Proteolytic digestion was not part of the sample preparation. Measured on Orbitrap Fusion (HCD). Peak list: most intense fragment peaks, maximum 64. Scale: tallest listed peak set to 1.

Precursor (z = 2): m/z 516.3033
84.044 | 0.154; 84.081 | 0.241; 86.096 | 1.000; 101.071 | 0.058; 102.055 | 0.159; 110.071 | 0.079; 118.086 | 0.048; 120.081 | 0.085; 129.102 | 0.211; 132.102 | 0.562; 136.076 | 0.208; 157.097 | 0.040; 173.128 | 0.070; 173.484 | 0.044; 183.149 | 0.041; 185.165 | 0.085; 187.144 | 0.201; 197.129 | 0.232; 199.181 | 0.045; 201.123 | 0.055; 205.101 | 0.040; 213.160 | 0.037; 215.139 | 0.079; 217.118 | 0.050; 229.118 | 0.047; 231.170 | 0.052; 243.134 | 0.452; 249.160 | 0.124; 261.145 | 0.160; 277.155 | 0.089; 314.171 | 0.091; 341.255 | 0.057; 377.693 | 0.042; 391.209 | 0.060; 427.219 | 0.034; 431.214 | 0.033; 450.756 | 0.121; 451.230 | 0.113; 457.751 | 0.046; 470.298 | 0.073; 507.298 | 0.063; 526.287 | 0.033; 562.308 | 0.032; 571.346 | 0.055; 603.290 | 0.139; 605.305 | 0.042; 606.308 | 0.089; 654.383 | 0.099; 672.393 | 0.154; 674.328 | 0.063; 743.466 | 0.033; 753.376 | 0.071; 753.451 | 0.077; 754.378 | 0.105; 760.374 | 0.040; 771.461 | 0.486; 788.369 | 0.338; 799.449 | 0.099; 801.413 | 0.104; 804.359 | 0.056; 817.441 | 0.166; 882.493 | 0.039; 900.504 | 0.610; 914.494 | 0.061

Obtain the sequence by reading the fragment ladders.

Taking the precursor at m/z 516.3033 with its charge of 2+, we get a neutral mass of 1030.592 Da.

We read the y series from the C-terminus, starting from water plus a proton (19.018):
y1 132.102: +113.084 = L/I
y2 261.145: +129.043 = E
y? 562.308: +301.163 = a stretch that the mass alone does not identify
The last y ion falls 469.29 short of MH+, which corresponds to a stretch that the mass alone does not identify

b ladder as read from the N-terminus, with a proton (1.007) as the base:
b? 341.255: +340.248 = a stretch that the mass alone does not identify
b? 470.298: +129.043 = E
b? 571.346: +101.048 = T
b? 672.393: +101.047 = T
b? 771.461: +99.068 = V
b? 900.504: +129.043 = E
How far from the last b ion to MH+ minus water? 113.08 = L/I

From these steps alone: <gap 340.248>ETTVEL. Leu and Ile weigh the same, so both are written L.

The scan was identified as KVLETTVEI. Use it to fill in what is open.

- KVL: calculated 340.247, observed 340.248
Total: 1030.591 Da calculated, 1030.592 Da from the precursor.

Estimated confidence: secure, 99%
Assignments: L/I immonium at 86.096; b8 at 900.504; y1 at 132.102; b7 at 771.461; y2-H2O at 243.134; K-NH3 immonium at 84.081; y2 at 261.145; E immonium at 102.055; E-H2O immonium at 84.044; b6 at 672.393; b8^2 at 450.756; b6-H2O at 654.383; int(VL-CO) at 185.165; b7-H2O at 753.451; b4 at 470.298; int(TV-CO) at 173.128; parent-H2O^2 at 507.298; b3 at 341.255; b5 at 571.346; int(TV) at 201.123; int(VE) at 229.118; b8-H2O at 882.493; int(VL) at 213.160; a7 at 743.466; int(ETTV) at 431.214; y5 at 562.308